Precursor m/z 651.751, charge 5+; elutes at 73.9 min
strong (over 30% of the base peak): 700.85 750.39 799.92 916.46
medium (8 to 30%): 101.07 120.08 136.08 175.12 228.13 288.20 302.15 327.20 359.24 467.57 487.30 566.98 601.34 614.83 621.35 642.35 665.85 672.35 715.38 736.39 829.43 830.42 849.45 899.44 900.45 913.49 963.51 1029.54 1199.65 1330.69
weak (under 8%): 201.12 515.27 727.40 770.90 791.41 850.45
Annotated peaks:
m/z 175.12: y1
m/z 288.20: y2
m/z 359.24: y3
m/z 487.30: y4
m/z 601.34: y5
m/z 715.38: y6
m/z 916.46: y8
m/z 1029.54: y9
m/z 515.27: y9^2
m/z 1199.65: y11
m/z 1330.69: y12
m/z 665.85: y12^2
m/z 621.35: b5
m/z 614.83: b11^2
m/z 672.35: b12^2
m/z 700.85: b13^2
m/z 467.57: b13^3
m/z 750.39: b14^2
m/z 799.92: b15^2
m/z 849.45: b16^2
m/z 913.49: b17^2
m/z 642.35: b18^3
m/z 899.44: y8-NH3
m/z 770.90: y14-NH3^2
m/z 791.41: b15-NH3^2
m/z 201.12: int LS
m/z 228.13: int LN
m/z 302.15: int MGL
m/z 327.20: int VVQ
m/z 101.07: immonium Q
Suggested sequence: IRHVDAHATLNDGVVVQVMGLLSNNNQALR 0.99
Mods: none; Formula: C138H232N46O43S; Bond coverage: 18 of 29; Protein: Ras GTPase-activating protein-binding protein 1 (G3BP1, Q13283); Protein's organism: Homo sapiens; Order not shown by the fragments: I1-D5, A6-N11, G20-L21, S23-N24

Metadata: Sample source (organism): Homo sapiens. Sample details: strain: Jurkat; extract: K-GG peptide immunoprecipitation; method: SILAC triple labelling (light/medium/heavy), basic reversed-phase fractionation; fraction: basic reversed-phase fraction 2. Protease for the digest: trypsin. Dissociation method: HCD.